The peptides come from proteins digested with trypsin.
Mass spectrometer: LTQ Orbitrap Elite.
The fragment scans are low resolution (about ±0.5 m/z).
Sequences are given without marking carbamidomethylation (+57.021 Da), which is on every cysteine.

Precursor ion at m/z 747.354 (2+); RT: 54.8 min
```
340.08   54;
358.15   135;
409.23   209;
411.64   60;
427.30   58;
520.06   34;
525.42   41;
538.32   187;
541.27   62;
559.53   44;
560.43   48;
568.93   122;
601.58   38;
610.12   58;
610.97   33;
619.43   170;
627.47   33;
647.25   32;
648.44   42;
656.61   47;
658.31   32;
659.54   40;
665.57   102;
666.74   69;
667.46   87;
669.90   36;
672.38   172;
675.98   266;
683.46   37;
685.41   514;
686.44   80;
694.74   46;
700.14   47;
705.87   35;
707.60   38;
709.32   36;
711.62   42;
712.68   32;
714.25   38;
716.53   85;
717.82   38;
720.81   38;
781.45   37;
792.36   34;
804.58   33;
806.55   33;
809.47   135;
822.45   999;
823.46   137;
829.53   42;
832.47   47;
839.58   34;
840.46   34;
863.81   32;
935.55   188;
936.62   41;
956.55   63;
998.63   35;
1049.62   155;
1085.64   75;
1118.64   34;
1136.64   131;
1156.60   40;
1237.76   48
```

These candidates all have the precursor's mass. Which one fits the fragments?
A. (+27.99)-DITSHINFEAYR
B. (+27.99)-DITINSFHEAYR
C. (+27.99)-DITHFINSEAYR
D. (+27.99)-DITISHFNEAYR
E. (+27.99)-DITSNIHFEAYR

E - (+27.99)-DITSNIHFEAYR. Looking at matched b and y ions, we get 15 for A, 14 for B, 11 for C, 12 for D and 20 for E.

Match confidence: 0.90
Fragment assignments: [(358.15, "b3"), (409.23, "y3"), (427.30, "b4-H2O"), (525.42, "y8^2+"), (538.32, "y4"), (541.27, "b5-H2O"), (568.93, "y9^2+"), (619.43, "y10^2+"), (672.38, "b6"), (675.98, "y11^2+"), (685.41, "y5"), (686.44, "y5 isotope"), (781.45, "a7"), (792.36, "b7-NH3"), (809.47, "b7"), (822.45, "y6"), (823.46, "y6 isotope"), (935.55, "y7"), (936.62, "y7 isotope"), (956.55, "b8"), (1049.62, "y8"), (1085.64, "b9"), (1118.64, "y9-H2O"), (1136.64, "y9"), (1156.60, "b10"), (1237.76, "y10")]